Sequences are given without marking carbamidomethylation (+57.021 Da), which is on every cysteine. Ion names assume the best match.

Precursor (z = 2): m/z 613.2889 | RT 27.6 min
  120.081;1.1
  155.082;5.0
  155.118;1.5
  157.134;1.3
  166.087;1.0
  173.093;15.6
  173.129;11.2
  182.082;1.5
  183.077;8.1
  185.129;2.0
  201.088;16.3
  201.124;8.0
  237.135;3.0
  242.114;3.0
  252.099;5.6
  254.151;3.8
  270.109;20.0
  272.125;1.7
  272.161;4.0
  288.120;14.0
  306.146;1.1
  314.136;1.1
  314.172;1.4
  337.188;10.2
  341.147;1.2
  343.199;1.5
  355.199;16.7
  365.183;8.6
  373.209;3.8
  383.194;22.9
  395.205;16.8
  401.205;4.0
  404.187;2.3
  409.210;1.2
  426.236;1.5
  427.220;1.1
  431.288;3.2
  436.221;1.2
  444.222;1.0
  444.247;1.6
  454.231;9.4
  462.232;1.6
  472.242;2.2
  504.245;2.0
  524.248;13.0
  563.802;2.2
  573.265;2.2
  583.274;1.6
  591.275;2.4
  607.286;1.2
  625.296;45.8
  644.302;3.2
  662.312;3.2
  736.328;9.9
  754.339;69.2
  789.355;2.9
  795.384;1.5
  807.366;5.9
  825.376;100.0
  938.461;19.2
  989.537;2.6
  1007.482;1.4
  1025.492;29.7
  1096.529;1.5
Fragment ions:
- 182.082: y1
- 395.205: y3
- 524.248: y4
- 625.296: y5
- 754.339: y6
- 825.376: y7
- 938.461: y8
- 1025.492: y9
- 1096.529: y10
- 201.088: b2
- 288.120: b3
- 401.205: b4
- 472.242: b5
- 607.286: y5-H2O
- 736.328: y6-H2O
- 807.366: y7-H2O
- 404.187: y7-H2O(2+)
- 1007.482: y9-H2O
- 504.245: y9-H2O(2+)
- 183.077: b2-H2O
- 270.109: b3-H2O
- 383.194: b4-H2O
- 454.231: b5-H2O
- 583.274: b6-H2O
- 173.093: a2
- 373.209: a4
- 444.247: a5
- 157.134: internal-LA-CO
- 173.129: internal-SL-CO
- 185.129: internal-LA
- 201.124: internal-SL
- 254.151: internal-ASL-H2O
- 272.161: internal-ASL
- 314.172: internal-LAE
- 343.199: internal-ASLA
- 444.222: internal-TEGR
Peptide call: EASLAETEGRY (confidence 0.99)
Mass error: +0.8 ppm | From protein: Keratin, type I cytoskeletal 10 (KRT10, P13645) | Protein positions: 390-400 | Organism: Homo sapiens | Measured neutral mass: 1224.563 Da | Residues whose order the peaks leave open: G9-R10

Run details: Biological source: Homo sapiens. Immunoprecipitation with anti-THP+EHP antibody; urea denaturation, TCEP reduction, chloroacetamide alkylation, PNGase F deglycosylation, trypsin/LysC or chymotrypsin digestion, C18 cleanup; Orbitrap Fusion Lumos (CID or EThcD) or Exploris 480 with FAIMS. Conditions of this sample: method: Orbitrap Fusion Lumos, chymotrypsin digest, EThcD. Protein digestion was performed with chymotrypsin. The spectra were recorded with HCD fragmentation.